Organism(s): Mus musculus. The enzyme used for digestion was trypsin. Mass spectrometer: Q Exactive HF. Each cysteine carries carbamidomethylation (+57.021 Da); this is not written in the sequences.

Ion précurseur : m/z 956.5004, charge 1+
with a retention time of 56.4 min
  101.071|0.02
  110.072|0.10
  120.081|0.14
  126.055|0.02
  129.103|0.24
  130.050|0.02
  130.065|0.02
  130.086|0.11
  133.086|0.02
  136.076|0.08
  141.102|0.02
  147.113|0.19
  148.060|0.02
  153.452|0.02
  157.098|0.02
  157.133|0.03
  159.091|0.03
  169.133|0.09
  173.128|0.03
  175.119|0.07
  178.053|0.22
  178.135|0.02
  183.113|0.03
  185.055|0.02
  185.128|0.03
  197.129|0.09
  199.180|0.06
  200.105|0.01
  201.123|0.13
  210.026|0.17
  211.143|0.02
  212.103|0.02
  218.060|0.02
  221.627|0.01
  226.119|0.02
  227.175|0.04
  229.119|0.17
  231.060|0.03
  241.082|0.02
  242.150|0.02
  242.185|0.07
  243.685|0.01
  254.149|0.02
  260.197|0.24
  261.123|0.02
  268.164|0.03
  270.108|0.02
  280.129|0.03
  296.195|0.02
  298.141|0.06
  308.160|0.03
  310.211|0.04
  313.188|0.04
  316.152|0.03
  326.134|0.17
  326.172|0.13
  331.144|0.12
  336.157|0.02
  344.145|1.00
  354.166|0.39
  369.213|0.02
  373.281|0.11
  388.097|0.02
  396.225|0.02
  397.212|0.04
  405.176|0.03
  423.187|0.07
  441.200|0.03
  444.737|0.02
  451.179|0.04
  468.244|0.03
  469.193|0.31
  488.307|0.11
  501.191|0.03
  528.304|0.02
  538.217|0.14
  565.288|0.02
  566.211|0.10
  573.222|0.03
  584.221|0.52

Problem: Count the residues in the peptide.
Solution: Length: 8 residues.

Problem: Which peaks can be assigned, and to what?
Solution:
mz,ion
147.113,y1 +K
260.197,y2 +L
373.281,y3 +I
488.307,y4 +D
241.082,b2 +(-17.03)-QE
354.166,b3 +L
469.193,b4 +D
584.221,b5 +D
129.103,y1-H2O
242.185,y2-H2O
451.179,b4-H2O
566.211,b5-H2O
326.172,a3
441.200,a4
344.145,internal LDD
101.071,imm(Q)

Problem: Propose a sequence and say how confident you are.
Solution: (-17.03)-QELDDILK
Reliability: highly likely

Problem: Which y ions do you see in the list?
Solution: y1, y2, y3 and y4.

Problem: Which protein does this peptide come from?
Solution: Chromodomain-helicase-DNA-binding protein 5 (Chd5, A2A8L1), residues 1189 to 1196 (other genes whose proteins hold it: 2).